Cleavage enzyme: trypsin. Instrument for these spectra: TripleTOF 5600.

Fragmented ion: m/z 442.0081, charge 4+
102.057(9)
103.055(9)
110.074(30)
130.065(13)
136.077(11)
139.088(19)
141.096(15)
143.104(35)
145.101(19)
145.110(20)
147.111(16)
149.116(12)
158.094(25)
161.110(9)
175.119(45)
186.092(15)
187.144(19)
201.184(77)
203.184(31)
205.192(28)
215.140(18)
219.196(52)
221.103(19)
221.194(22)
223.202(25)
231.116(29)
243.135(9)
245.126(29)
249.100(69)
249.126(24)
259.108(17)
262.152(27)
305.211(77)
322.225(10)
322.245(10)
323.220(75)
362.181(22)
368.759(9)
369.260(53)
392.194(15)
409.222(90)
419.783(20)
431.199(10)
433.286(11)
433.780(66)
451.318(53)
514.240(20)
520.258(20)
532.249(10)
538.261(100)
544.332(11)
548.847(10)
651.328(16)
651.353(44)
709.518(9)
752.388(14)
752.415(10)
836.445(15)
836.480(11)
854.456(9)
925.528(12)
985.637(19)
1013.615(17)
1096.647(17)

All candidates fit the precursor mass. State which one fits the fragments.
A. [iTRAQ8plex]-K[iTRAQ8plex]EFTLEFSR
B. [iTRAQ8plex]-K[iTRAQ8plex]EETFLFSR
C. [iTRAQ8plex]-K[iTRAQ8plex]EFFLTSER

Final answer: A, [iTRAQ8plex]-K[iTRAQ8plex]EFTLEFSR. Count the b and y ions that match: 9 for A, 6 for B and 5 for C.

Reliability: 0.99
Marked peaks:
y1-NH3 158.094
y1 175.119
y2-NH3 245.126
y2 262.152
intact tag 305.211
b1++ 369.260
y3-NH3 392.194
y3 409.222
b2++ 433.780
y4-H2O 520.258
y4 538.261
y5 651.353
a1 709.518
y6 752.388
a3 985.637
b3 1013.615
b4-H2O 1096.647